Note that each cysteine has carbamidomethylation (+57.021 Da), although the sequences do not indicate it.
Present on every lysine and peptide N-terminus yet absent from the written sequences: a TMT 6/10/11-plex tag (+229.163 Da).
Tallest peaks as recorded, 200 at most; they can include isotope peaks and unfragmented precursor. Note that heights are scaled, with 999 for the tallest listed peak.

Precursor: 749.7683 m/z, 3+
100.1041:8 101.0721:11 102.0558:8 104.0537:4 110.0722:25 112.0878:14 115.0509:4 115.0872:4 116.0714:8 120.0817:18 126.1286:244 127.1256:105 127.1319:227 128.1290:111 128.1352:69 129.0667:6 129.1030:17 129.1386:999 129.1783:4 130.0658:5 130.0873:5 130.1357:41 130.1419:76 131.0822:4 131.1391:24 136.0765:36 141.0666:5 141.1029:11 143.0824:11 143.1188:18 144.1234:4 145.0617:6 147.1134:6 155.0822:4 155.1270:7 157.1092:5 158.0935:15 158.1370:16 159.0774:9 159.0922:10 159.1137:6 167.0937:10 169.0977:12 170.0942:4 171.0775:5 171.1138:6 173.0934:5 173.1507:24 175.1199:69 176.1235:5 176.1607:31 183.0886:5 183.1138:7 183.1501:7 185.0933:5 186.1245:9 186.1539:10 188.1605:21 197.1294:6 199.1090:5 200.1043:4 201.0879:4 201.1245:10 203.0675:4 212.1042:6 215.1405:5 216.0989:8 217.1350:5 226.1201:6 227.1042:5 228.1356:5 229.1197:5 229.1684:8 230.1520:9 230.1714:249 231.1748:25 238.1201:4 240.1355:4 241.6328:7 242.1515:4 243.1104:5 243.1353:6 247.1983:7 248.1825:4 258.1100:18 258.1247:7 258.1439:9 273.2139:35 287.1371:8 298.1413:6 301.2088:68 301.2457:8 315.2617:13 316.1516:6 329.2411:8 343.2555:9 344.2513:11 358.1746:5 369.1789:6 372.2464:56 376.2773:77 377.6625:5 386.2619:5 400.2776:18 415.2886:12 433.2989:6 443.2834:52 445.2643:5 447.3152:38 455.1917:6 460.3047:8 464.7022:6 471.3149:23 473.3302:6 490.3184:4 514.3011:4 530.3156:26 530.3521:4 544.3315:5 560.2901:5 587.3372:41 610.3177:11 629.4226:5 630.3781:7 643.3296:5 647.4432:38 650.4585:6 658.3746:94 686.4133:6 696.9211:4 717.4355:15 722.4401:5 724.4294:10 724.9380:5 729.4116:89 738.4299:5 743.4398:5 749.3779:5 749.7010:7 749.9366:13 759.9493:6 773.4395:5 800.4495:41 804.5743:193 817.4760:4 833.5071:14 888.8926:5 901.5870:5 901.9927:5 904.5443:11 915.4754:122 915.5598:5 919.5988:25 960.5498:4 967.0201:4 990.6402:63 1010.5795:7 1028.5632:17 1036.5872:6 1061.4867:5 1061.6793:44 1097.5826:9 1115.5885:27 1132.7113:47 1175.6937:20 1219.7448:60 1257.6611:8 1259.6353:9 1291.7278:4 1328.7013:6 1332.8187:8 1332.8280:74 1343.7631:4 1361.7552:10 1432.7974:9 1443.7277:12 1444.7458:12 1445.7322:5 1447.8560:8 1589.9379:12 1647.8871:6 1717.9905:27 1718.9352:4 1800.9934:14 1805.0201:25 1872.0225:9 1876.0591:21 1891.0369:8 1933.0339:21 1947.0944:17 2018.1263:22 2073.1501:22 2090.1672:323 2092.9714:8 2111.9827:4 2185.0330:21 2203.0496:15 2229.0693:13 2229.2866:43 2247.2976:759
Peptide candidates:
  AAASGAAADLSAAADKAK, 99%
Modifications: only the fixed ones
Molecular formula: C88[13C]12H170N23[15N]3O31
Calculated mass: 2246.2839 Da
Share of listed intensity explained: 75%
Backbone bonds with an ion: 17 of 17
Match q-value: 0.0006
From protein: LIPOPROTEIN (H16_A3341, Q0K6G1)
Protein positions: 61-78
Precursor neutral mass: 2246.283 Da
Fragment assignments: internal GA-CO at 101.0721, internal AA-CO at 115.0872, reporter at 126.1286, reporter at 127.1256, reporter at 127.1319, reporter at 128.1290, reporter at 128.1352, internal GA at 129.0667, reporter at 129.1386, reporter at 130.1357, reporter at 130.1419, internal AS-CO at 131.0822, reporter at 131.1391, internal AS-H2O at 141.0666, internal AA at 143.0824, internal SG at 145.0617, internal AS at 159.0774, internal LS-H2O at 183.1138, internal GAA at 200.1043, internal LS at 201.1245, internal ASG at 216.0989, internal DL at 229.1197, intact tag at 230.1714, intact tag M+1 at 231.1748, internal AAD at 258.1100, a1 at 273.2139, internal AASG at 287.1371, internal DLS-H2O at 298.1413, b1 at 301.2088, internal DLS at 316.1516, a2 at 344.2513, b2 at 372.2464, y1 at 376.2773, a3 at 415.2886, b3 at 443.2834, y2 at 447.3152, y4 2+ at 460.3047, b4 at 530.3156, internal ADK at 544.3315, b5 at 587.3372, a6 at 630.3781, b6 at 658.3746, y10 2+ at 724.4294, b7 at 729.4116, y11 2+ at 759.9493, b8 at 800.4495, y3 at 804.5743, y4-H2O at 901.5870, b9 at 915.4754, y4 at 919.5988, y5 at 990.6402, b10 at 1028.5632, y6 at 1061.6793, b11-H2O at 1097.5826, b11 at 1115.5885, y7 at 1132.7113, y8 at 1219.7448, b13 at 1257.6611, b14 at 1328.7013, y9 at 1332.8280, b15 at 1443.7277, y10 at 1447.8560, y12 at 1589.9379, y14 at 1717.9905, b16 at 1800.9934, y15 at 1805.0201, b17 at 1872.0225, y16 at 1876.0591, y17 at 1947.0944, precursor at 2247.2976

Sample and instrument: Species of origin: Cupriavidus necator H16. The sample: strain: H16; material: cells. Cleavage enzyme: trypsin. Which instrument? Q Exactive. Processing: isotope clusters collapsed and converted to charge 1; other peaks left as measured.